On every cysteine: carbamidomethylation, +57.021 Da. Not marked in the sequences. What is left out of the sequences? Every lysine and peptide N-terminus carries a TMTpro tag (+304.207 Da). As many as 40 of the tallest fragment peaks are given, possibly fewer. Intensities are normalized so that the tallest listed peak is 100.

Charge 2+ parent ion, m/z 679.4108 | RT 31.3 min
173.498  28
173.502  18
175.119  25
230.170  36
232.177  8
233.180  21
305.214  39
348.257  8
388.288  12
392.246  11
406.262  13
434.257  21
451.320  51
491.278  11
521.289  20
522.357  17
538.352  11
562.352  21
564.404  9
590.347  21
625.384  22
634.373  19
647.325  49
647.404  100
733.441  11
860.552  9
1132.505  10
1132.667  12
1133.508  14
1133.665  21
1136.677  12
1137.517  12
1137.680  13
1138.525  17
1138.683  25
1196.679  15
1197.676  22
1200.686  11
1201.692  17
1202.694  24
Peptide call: SEIVSSK [0.99]
Calculated mass: 1356.8110 Da | Intensity explained: 22% | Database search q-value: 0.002 | Protein's organism: Rattus norvegicus | Precursor neutral mass: 1356.807 Da | Order not fixed by the main ion series: none
Annotation:
- 305.214: tag ion
- 392.246: b1
- 451.320: y1
- 521.289: b2
- 538.352: y2
- 625.384: y3
- 634.373: b3
- 733.441: b4

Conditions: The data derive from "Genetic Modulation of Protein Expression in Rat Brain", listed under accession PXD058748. Species of origin: Rattus norvegicus. Experimental condition: material: whole brain. Proteolysis: trypsin. The instrument was Orbitrap Fusion, and the fragmentation method was HCD.